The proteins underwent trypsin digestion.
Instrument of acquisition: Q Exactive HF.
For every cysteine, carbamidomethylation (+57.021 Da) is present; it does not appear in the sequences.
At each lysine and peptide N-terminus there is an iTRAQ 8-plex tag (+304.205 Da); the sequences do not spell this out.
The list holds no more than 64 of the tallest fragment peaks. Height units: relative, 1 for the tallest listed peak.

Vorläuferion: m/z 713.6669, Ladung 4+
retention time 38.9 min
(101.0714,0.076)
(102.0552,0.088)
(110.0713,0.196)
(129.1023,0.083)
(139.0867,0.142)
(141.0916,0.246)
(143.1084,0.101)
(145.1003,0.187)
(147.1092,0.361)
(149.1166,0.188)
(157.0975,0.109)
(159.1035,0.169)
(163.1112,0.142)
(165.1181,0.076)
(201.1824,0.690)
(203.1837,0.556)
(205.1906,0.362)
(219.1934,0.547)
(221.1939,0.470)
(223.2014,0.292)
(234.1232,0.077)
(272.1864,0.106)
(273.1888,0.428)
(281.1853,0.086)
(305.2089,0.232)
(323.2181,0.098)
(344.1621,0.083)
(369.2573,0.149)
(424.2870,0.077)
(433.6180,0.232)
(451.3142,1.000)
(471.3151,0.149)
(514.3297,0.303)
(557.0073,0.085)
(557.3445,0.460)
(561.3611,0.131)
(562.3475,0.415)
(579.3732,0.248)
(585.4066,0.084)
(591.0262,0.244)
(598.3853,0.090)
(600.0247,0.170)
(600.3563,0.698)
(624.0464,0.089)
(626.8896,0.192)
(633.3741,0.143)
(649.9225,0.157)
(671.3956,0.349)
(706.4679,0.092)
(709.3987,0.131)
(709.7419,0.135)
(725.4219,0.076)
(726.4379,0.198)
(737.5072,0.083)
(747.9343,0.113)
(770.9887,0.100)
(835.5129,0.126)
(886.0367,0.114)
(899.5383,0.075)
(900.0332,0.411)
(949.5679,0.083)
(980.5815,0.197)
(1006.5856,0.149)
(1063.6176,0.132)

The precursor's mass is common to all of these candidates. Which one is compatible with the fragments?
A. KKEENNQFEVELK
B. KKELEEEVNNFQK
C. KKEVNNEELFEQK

Final answer: B, KKELEEEVNNFQK. Matching b and y ions: 6 for A, 22 for B and 7 for C.

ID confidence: 0.99
Identified fragments: [(101.0714, "imm Q"), (102.0552, "imm E"), (305.2089, "whole tag"), (369.2573, "b_1++"), (433.6180, "b_3+++"), (451.3142, "y_1"), (471.3151, "b_4+++"), (514.3297, "b_5+++"), (557.3445, "b_6+++"), (561.3611, "y_2-H2O"), (562.3475, "y_2-NH3"), (579.3732, "y_2"), (585.4066, "b_2++"), (600.3563, "b_7+++"), (633.3741, "b_8+++"), (649.9225, "b_3++"), (671.3956, "b_9+++"), (706.4679, "b_4++"), (709.3987, "b_10+++"), (726.4379, "y_3"), (737.5072, "b_1"), (770.9887, "b_5++"), (835.5129, "b_6++"), (900.0332, "b_7++"), (949.5679, "b_8++"), (1006.5856, "b_9++"), (1063.6176, "b_10++")]